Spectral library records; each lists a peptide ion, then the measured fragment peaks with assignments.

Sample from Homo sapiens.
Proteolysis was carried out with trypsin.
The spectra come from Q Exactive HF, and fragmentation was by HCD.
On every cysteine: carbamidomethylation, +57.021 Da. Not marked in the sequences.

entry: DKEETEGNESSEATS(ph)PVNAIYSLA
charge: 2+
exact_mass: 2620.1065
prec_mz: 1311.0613
masses: [204.087,1028.908,138.055,274.093,970.915,168.066,366.140,346.177,1019.903,1027.456,1028.406,203.140,186.076,292.103,453.235,1032.413,1577.629,1143.498,126.055,1407.562,1108.987,1085.450,1336.524,1406.559,299.172,1335.516,732.304,1871.728,970.413,1152.504,935.395,1576.620,1508.602,2169.890,243.027,1507.604,435.224,1018.450,382.209,251.103,1076.444,961.908,502.215,993.389,302.866,706.362,1157.978,495.293,136.076,1119.443,603.262,167.034,290.171,1210.496,364.187,201.124,1201.489,1004.947,2372.192,121.029,1019.402,263.139,1985.766,1870.727]
heights: [100.0,86.6,64.8,60.3,52.2,49.6,43.2,35.1,32.3,32.3,30.7,29.6,28.5,27.2,25.5,22.8,22.6,20.8,19.6,19.4,19.3,18.8,18.5,18.5,17.2,15.8,15.1,15.0,15.0,14.7,14.2,14.2,13.9,13.6,13.5,13.0,12.6,12.2,12.1,11.8,11.5,11.4,11.4,10.9,10.8,10.8,10.5,10.4,10.4,10.3,10.2,10.1,10.1,10.0,10.0,9.8,9.7,9.4,9.4,9.2,9.2,8.9,8.8,8.8]
label: [null,null,null,null,null,null,null,"internal IYS-H2O",null,null,"b19 2+","y2",null,null,"y4","b9","b15-H3PO4 M+1",null,null,"b13 M+1",null,null,"b12 M+1","b13","internal NAI","b12","b6","b17 M+1",null,null,null,"b15-H3PO4","b14 M+1",null,null,"b14","y4-H2O",null,"internal PVNA",null,"b20-NH3 2+",null,"b4",null,null,null,null,"internal PVNAI","imm. Y","b10","b5",null,"y3",null,"internal IYS",null,"b22-NH3 2+",null,null,null,"b19-H2O 2+",null,null,"b17"]
Confidence in the match: 98%